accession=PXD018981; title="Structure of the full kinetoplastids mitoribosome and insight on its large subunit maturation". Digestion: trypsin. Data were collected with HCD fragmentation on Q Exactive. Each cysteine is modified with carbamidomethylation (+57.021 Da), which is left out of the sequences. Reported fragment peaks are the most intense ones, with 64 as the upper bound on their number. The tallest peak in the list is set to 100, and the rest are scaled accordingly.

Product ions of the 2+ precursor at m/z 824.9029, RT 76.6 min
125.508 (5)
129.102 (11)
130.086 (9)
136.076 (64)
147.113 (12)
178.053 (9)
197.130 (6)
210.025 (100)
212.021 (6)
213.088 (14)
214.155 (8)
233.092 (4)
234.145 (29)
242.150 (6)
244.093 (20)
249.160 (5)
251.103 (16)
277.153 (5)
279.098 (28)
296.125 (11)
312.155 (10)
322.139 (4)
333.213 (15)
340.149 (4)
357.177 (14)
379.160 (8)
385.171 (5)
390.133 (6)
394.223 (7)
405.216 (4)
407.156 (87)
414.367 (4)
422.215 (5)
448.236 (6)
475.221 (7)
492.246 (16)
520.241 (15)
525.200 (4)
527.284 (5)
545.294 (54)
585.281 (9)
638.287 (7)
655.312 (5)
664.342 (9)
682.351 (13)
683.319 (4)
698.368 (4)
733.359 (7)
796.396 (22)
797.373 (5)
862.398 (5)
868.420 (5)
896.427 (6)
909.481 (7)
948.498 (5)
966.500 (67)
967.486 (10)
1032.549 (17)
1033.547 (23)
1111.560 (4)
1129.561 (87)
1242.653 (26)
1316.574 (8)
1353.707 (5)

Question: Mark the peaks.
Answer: y1 +K 147.113, y2 +S 234.145, y3 +V 333.213, y4 +D 448.236, y5 +P 545.294, y6 +H 682.351, y7 +N 796.396, y8 +I 909.481, y9 +G 966.500, y10 +Y 1129.561, y11 +L 1242.653, b2 +YD 279.098, b3 +Q 407.156, b4 +L 520.241, y1-H2O 129.102, y1-NH3 130.086, y5-H2O 527.284, y6-H2O 664.342, y9-H2O 948.498, y10-H2O 1111.560, b3-NH3 390.133, a2 251.103, a3 379.160, a4 492.246, int(PD) 213.088, int(QL-CO) 214.155, int(QL) 242.150, int(DQ) 244.093, int(LY-CO) 249.160, int(LY) 277.153, int(PDV) 312.155, int(DQL) 357.177, int(QLY) 405.216, int(GINH) 422.215, imm Y 136.076

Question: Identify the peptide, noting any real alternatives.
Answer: YDQLYGINHPDVSK - 99%

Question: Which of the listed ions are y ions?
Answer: y1, y2, y3, y4, y5, y6, y7, y8, y9, y10 and y11.

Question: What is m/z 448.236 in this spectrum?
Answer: You are looking at y4 at m/z 448.236, which corresponds to the last 4 residues (DVSK), charge 1+.